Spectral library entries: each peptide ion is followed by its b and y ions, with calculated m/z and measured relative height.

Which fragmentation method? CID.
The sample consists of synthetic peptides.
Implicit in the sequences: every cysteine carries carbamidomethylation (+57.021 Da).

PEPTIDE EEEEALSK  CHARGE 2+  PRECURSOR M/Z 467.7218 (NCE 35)
234.145  1000 y2
418.266  726 y4
347.229  529 y3
547.309  281 y5
676.351  208 y6
259.092  145 b2
338.679  119 y6²⁺
147.113  101 y1
788.331  22 b7
403.201  20 y7²⁺
274.158  18 y5²⁺
517.178  18 b4
805.394  17 y7
388.135  16 b3
701.299  13 b6
588.215  7 b5

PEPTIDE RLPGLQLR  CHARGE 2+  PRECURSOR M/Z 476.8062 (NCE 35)
683.420  1000 y6
665.409  477 b6
796.504  465 y7
778.493  409 b7
175.119  259 y1
342.214  224 y6²⁺
537.351  203 b5
270.192  185 b2
424.267  120 b4
333.208  52 b6²⁺
288.203  45 y2
586.367  40 y5
398.756  33 y7²⁺
416.262  31 y3
389.750  31 b7²⁺
529.346  31 y4
269.179  19 b5²⁺
367.245  16 b3
212.637  5 b4²⁺
265.176  1 y4²⁺

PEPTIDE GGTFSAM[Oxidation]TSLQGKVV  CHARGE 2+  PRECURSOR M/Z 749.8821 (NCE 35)
691.343  1000 b14²⁺
641.808  219 b13²⁺
642.337  219 y12²⁺
1097.493  164 b11
668.271  150 b7
1282.610  117 b13
402.271  113 y4
1136.598  112 y11
530.330  75 y5
643.414  72 y6
1283.666  71 y12
969.435  66 b10
730.446  60 y7
692.861  52 y13²⁺
831.493  52 y8
1049.566  51 y10
978.529  47 y9
1154.515  45 b12
345.250  38 y3
769.319  37 b8
856.351  28 b9
521.235  18 b6
363.166  16 b4
450.198  11 b5
217.155  10 y2
416.250  6 y8²⁺
721.371  5 y14²⁺
1381.678  4 b14
216.098  1 b3

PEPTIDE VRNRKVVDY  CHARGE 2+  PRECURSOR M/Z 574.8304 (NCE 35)
484.293  1000 b8²⁺
426.780  55 b7²⁺
327.712  19 b5²⁺
526.321  18 b4
377.246  15 b6²⁺
893.484  15 y7
623.340  14 y5
297.108  9 y2
256.177  8 b2
779.441  6 y6
525.296  5 y8²⁺
495.245  5 y4
396.177  5 y3
370.220  5 b3
263.664  4 b4²⁺
390.224  3 y6²⁺
182.081  3 y1
654.416  3 b5
852.553  2 b7
753.484  2 b6
447.246  2 y7²⁺
967.580  1 b8

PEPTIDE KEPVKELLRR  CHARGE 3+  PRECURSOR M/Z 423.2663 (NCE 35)
570.348  1000 y9²⁺
279.198  179 y4²⁺
547.340  92 b9²⁺
175.119  76 y1
407.767  64 y6²⁺
258.145  42 b2
343.719  35 y5²⁺
457.301  34 y7²⁺
557.388  30 y4
444.304  23 y3
454.266  18 b4
331.220  13 y2
711.404  13 b6
582.361  11 b5
469.289  10 b8²⁺
686.431  8 y5
355.198  6 b3
814.526  5 y6
356.205  5 b6²⁺
166.114  2 y2²⁺
824.488  1 b7
937.572  1 b8
913.594  1 y7
178.102  1 b3²⁺

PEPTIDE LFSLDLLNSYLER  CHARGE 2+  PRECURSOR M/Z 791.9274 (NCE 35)
1122.579  1000 y9
894.468  739 y7
735.385  688 y12²⁺
781.384  685 y6
1007.552  442 y8
1322.695  277 y11
667.341  271 y5
417.246  196 y3
661.851  181 y11²⁺
576.303  179 b5
689.387  179 b6
304.162  165 y2
580.309  149 y4
1235.663  113 y10
348.192  102 b3
802.471  84 b7
504.280  75 y8²⁺
261.160  64 b2
916.514  60 b8
1003.546  47 b9
1408.736  45 b12
618.335  44 y10²⁺
461.276  39 b4
391.196  35 y6²⁺
1166.609  34 b10
1279.693  26 b11
1469.763  4 y12
561.793  4 y9²⁺

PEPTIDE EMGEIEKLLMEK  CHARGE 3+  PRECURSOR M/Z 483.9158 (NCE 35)
502.296  1000 y8²⁺
595.328  921 y10²⁺
407.196  793 y3
520.280  388 y4
445.754  287 y7²⁺
260.644  151 y4²⁺
261.090  151 b2
381.233  100 y6²⁺
447.154  93 b4
566.818  91 y9²⁺
409.192  64 b7²⁺
633.364  61 y5
660.849  47 y11²⁺
276.155  42 y2
522.276  40 b9²⁺
317.186  38 y5²⁺
560.238  33 b5
652.317  30 b11²⁺
147.113  26 y1
204.102  24 y3²⁺
318.112  16 b3
689.281  7 b6
761.459  4 y6
817.376  3 b7
1174.585  1 b10

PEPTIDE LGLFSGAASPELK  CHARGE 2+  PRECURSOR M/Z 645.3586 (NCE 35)
859.452  1000 y9
772.420  801 y8
486.292  670 y4
573.324  590 y5
1006.520  427 y10
715.398  261 y7
717.393  233 b8
804.425  214 b9
284.197  141 b3
560.306  134 y11²⁺
518.297  133 b5
260.197  107 y2
431.265  106 b4
1030.520  100 b11
1143.604  86 b12
575.319  66 b6
386.714  50 y8²⁺
503.764  46 y10²⁺
1176.626  32 y12
588.817  27 y12²⁺
1119.604  22 y11
358.203  16 y7²⁺
389.239  11 y3
430.230  8 y9²⁺
901.478  5 b10
644.361  2 y6
646.356  1 b7
322.684  1 y6²⁺

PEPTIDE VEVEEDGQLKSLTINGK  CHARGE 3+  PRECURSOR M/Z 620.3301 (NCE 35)
815.936  1000 y15²⁺
766.402  250 y14²⁺
701.880  106 y13²⁺
229.118  104 b2
880.457  76 y16²⁺
637.359  39 y12²⁺
732.425  26 y7
579.846  26 y11²⁺
532.309  23 y5
328.187  20 b3
457.229  13 b4
999.463  10 b9
564.283  9 b10²⁺
645.393  9 y6
664.341  8 b12²⁺
487.306  7 y9²⁺
586.272  6 b5
431.261  6 y4
758.320  6 b7
607.799  5 b11²⁺
714.864  5 b13²⁺
430.764  5 y8²⁺
551.335  3 y10²⁺
886.379  3 b8
856.939  2 b16²⁺
828.428  2 b15²⁺
318.177  2 y3
860.520  2 y8
771.406  2 b14²⁺
973.604  2 y9
1158.684  2 y11
204.134  1 y2
266.658  1 y5²⁺
1214.590  1 b11
323.200  1 y6²⁺
1127.558  1 b10
216.134  1 y4²⁺
1101.663  1 y10
1273.711  1 y12
1327.674  1 b12

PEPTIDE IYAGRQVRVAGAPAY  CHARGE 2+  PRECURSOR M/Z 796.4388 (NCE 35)
350.171  1000 y3
705.902  813 b14²⁺
1031.563  704 y10
621.857  690 b12²⁺
903.505  455 y9
586.338  404 b11²⁺
561.314  397 b5
472.775  380 b8²⁺
658.365  339 y13²⁺
804.436  271 y8
788.441  267 b7
622.847  245 y12²⁺
739.897  209 y14²⁺
670.383  176 b13²⁺
557.828  160 b10²⁺
689.373  133 b6
549.267  125 y6
277.155  120 b2
944.542  119 b8
421.208  106 y4
522.309  95 b9²⁺
253.118  73 y2
594.336  60 y11²⁺
648.335  59 y7
1242.707  52 b12
1171.669  49 b11
1043.611  42 b9
478.230  34 y5
1315.723  28 y13
348.192  28 b3
1244.686  25 y12
1114.648  20 b10
405.213  19 b4
516.285  10 y10²⁺
1478.786  7 y14
1187.664  7 y11
452.256  6 y9²⁺

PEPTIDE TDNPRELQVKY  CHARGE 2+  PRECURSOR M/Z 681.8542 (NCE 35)
1053.532  1000 b9
573.817  644 y9²⁺
954.464  426 b8
310.176  180 y2
826.405  129 b7
591.317  111 b10²⁺
477.736  72 b8²⁺
527.270  66 b9²⁺
409.245  65 y3
713.321  57 b6
516.795  56 y8²⁺
1032.584  49 y8
650.387  45 y5
537.303  28 y4
584.279  26 b5
1181.627  17 b10
631.330  16 y10²⁺
217.082  12 b2
331.125  12 b3
935.531  11 y7
779.430  10 y6
1146.627  9 y9
357.164  4 b6²⁺
428.178  2 b4
390.219  2 y6²⁺
1261.654  1 y10

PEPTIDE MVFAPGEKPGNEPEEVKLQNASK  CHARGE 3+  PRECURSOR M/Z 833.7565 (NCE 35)
1026.024  1000 y19²⁺
1135.077  273 y21²⁺
1061.542  130 y20²⁺
621.838  97 y11²⁺
820.418  70 y15²⁺
378.185  63 b3
884.465  60 y16²⁺
977.497  54 y18²⁺
788.462  41 y7
1016.573  40 y9
660.367  39 y6
449.222  36 b4
806.869  33 b15²⁺
1257.593  29 b12
1242.669  28 y11
887.531  22 y8
732.339  19 b7
948.987  15 y17²⁺
1639.829  15 y15
1184.611  14 y22²⁺
444.269  13 y8²⁺
1133.562  13 b21²⁺
547.283  13 y5
508.790  10 y9²⁺
686.359  10 y12²⁺
677.827  8 b13²⁺
743.381  8 y13²⁺
1177.078  8 b22²⁺
305.182  8 y3
1145.616  7 y10
419.225  7 y4
860.433  7 b8
629.300  7 b12²⁺
1128.551  7 b11
976.993  7 b18²⁺
1041.022  7 b19²⁺
1014.508  7 b10
742.348  6 b14²⁺
394.735  6 y7²⁺
856.403  6 b16²⁺
546.274  5 b5
1098.044  5 b20²⁺
1612.731  5 b15
1483.689  4 b14
603.296  4 b6
920.451  3 b17²⁺
573.312  3 y10²⁺
957.486  2 b9
1711.800  2 b16
1371.711  2 y12
1485.754  2 y13
1542.776  1 y14
479.247  1 b9²⁺
1354.646  1 b13
234.145  1 y2
1767.924  1 y16
274.145  1 y5²⁺
231.116  1 b2